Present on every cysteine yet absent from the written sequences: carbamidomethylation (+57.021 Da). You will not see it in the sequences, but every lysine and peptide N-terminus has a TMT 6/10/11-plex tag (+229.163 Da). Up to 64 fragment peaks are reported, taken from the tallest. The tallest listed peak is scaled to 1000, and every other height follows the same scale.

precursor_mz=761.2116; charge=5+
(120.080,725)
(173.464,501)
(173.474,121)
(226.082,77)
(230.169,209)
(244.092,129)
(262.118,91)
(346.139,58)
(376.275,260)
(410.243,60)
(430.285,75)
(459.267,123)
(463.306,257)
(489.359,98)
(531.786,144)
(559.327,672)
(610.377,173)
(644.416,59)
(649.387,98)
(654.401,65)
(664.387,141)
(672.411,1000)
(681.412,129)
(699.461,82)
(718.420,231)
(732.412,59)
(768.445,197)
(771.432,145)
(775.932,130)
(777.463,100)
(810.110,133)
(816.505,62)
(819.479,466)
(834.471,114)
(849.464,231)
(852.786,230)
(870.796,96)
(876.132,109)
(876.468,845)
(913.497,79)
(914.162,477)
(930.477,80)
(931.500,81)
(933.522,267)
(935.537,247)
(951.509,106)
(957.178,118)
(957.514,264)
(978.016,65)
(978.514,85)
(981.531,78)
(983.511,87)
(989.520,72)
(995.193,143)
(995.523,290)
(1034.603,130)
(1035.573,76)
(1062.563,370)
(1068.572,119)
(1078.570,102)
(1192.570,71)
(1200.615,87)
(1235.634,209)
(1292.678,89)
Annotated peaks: 376.275 [y1], 463.306 [y2], 610.377 [y3], 681.412 [y4], 768.445 [y5], 931.500 [y6], 1078.570 [y7], 718.420 [y8++], 775.932 [y9++], 849.464 [y10++], 913.497 [y11++], 978.016 [y12++], 771.432 [y13+++], 852.786 [y15+++], 876.468 [y16+++], 914.162 [y17+++], 957.178 [y18+++], 995.193 [y19+++], 430.285 [b2], 559.327 [b3], 672.411 [b4], 819.479 [b5], 933.522 [b6], 1062.563 [b7], 664.387 [y4-NH3], 654.401 [b4-H2O], 644.416 [a4], 226.082 [internal NE-H2O], 244.092 [internal NE], 262.118 [internal FN], 120.080 [imm F], 230.169 [cleaved tag], 957.514 [y18+++ M+1], 978.514 [y12++ M+1], 995.523 [y19+++ M+1]
Best match: SLELFNEIAEDKEQFDKFYSAFSK
ID confidence: 0.99
Not ruled out: nothing close
Mods: only the fixed ones
Molecular formula: C165[13C]16H273N33[15N]4O51
Theoretical neutral mass: 3801.0324 Da
Precursor mass error: -2.8 ppm
Explained intensity: 72%
Bonds covered: 21 of 23
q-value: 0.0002
Protein match: Heat shock protein hsp90-like protein (CTHT_0068330, G0SH15)
Protein positions: 401-424
Species: Chaetomium thermophilum
Observed mass: 3801.022 Da

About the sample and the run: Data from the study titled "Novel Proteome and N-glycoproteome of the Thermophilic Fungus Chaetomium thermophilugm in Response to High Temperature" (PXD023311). The sample was obtained from Thermochaetoides thermophila. Sample conditions: strain: CGMCC 3.17990; material: mycelium; medium: CCM medium; time: 3 days growth; temperature: 30, 50 and 55 °C mixed in one TMT set; fraction: 10. Digested with trypsin. How were the spectra acquired? On Q Exactive Plus, using HCD.